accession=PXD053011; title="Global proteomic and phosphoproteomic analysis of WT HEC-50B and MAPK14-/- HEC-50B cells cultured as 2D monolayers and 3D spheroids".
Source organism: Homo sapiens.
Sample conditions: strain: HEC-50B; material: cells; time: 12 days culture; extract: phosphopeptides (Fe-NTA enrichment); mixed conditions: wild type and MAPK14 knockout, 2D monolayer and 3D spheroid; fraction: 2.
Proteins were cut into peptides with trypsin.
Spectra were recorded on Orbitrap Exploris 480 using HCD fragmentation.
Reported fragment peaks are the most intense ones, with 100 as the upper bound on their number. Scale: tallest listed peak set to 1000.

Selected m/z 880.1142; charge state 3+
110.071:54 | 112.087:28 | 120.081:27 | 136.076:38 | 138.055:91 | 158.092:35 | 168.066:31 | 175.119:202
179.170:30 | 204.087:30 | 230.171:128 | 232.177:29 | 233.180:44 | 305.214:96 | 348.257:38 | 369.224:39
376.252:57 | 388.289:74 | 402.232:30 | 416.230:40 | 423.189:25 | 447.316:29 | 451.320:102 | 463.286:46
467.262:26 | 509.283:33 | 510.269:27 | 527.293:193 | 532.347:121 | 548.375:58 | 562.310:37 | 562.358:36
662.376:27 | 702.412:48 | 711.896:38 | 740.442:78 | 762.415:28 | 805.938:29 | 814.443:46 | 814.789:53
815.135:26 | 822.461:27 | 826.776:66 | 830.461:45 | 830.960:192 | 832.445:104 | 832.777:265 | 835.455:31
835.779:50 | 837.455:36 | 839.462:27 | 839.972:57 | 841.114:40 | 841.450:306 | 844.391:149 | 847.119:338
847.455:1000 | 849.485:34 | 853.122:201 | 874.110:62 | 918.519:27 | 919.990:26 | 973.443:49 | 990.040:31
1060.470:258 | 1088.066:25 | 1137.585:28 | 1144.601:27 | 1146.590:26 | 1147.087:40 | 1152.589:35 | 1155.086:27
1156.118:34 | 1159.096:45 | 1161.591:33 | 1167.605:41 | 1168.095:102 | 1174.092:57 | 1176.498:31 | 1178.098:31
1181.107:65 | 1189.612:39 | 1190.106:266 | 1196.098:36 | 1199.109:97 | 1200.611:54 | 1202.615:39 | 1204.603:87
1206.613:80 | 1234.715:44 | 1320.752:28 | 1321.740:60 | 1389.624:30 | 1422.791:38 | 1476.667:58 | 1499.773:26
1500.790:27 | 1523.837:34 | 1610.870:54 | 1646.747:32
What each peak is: Imm-R-NH3 at 112.087 | y1-NH3 at 158.092 | y1 at 175.119 | tag ion at 305.214 | a1 at 348.257 | b1 at 376.252 | b2 at 463.286 | y5-H2O at 509.283 | y5-NH3 at 510.269 | y5 at 527.293 | b3 at 562.358 | b5-H3PO4 at 702.412 | y11^2 at 711.896 | y12^2 at 762.415 | y13^2 at 805.938 | y15^2 at 919.990 | b17-H2O^2 at 1144.601 | y9 at 1234.715 | y10 at 1321.740 | y11 at 1422.791 | y12 at 1523.837 | y13 at 1610.870
Sequences that fit:
* [TMTpro]-ASVAS[Phospho]EVSTTSSTSK[TMTpro]PPTGR | 90%
Mods: a TMTpro tag on the N-terminus, phosphorylation on S5 and a TMTpro tag on K15
Elemental formula: C95[13C]14H187N26[15N]4O42P
Calculated monoisotopic mass: 2637.3508 Da
Precursor mass error: -11.4 ppm
Backbone bonds with an ion: 11 of 19
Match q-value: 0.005
From protein: Centrosomal protein of 170 kDa (CEP170, Q5SW79)
Observed mass: 2637.321 Da
Order not shown by the fragments: A4-S5, E6-V7, S12-K15, P16-G19